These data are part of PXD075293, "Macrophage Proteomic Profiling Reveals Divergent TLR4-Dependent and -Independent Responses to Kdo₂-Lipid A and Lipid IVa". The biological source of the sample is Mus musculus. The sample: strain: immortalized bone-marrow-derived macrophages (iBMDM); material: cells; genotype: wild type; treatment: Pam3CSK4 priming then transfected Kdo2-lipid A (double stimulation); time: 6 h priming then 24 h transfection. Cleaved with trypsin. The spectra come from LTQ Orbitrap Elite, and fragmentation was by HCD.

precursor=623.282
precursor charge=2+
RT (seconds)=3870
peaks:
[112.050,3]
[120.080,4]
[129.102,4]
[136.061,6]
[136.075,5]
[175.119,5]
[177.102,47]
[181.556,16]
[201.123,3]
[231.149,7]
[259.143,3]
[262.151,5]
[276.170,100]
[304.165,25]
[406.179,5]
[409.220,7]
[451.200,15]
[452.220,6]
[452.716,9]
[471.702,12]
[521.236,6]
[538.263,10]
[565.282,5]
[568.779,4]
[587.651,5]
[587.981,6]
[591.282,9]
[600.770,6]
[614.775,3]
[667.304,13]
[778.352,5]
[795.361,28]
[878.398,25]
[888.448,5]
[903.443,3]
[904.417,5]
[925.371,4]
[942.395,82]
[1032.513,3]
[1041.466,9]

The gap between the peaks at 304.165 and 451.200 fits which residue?
Observed 147.035, residue mass 147.035, matched to methionine (M) with oxidation.

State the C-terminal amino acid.
Arginine, R.

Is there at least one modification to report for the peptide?
Yes, list carbamidomethylation on the N-terminus and oxidation on M3.

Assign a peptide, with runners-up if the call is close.
(cam)-FVM(ox)QEEFSR (confidence 85%); or none of these (confidence 15%)

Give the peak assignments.
175.119 y_1+ | 262.151 y_2+ | 409.220 y_3+ | 538.263 y_4+ | 667.304 y_5+ | 795.361 y_6+ | 942.395 y_7+ | 471.702 y_7++ | 1041.466 y_8+ | 521.236 y_8++ | 304.165 b_2+ | 451.200 b_3+ | 878.398 y_7-CH4SO+ | 925.371 y_7-NH3+ | 177.102 a_1+ | 276.170 a_2+ | 591.282 precursor-CH4SO++ | 120.080 F immonium

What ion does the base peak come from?
The peak at m/z 276.170 belongs to a_2+, i.e. the first 2 residues (FV), charge 1+, minus CO.

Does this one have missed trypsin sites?
Count: 0.

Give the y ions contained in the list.
y1, y2, y3, y4, y5, y6, y7 and y8.

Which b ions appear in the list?
b2 and b3.